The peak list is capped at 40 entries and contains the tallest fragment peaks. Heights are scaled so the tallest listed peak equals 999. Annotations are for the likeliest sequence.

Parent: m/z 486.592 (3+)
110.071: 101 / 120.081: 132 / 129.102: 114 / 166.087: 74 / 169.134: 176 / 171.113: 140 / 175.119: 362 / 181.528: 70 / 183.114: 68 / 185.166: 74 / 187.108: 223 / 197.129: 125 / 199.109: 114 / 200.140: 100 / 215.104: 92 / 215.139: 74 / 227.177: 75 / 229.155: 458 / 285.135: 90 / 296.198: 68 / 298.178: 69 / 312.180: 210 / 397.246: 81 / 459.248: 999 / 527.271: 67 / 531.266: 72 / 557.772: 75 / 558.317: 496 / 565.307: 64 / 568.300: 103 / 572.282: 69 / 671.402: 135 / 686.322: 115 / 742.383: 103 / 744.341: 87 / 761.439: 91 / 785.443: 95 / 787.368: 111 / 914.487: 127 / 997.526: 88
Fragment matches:
y1	175.119
y2	312.180
y3	459.248
y4	558.317
y5	671.402
y6	785.443
y7	914.487
y8^2	531.266
b2	199.109
b3	298.178
b4	397.246
b7	787.368
y8-CH4SO	997.526
y9-NH3^2	572.282
a2	171.113
internal-PV-CO	169.134
internal-PV	197.129
internal-FH	285.135
internal-PVV	296.198
internal-PVVM(+15.99)EN	686.322
immonium H	110.071
immonium F	120.081
Leading candidate: TPVVM(+15.99)ENLVFHR
Est. probability: 0.99
Molecular formula: C65H104N18O18S; Monoisotopic mass: 1456.7497 Da; Share of listed intensity explained: 66%; Cleavages seen: 10 of 11; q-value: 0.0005; Observed mass: 1456.754 Da; Residues the ladder does not order: T1-P2

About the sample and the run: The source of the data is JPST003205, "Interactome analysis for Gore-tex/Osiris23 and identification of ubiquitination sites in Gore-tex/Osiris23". The material is from Drosophila melanogaster. Sample details: strain: Schneider 2 (S2) cells; material: cultured cells; medium: Sf-900II serum-free medium. The sample was digested using trypsin.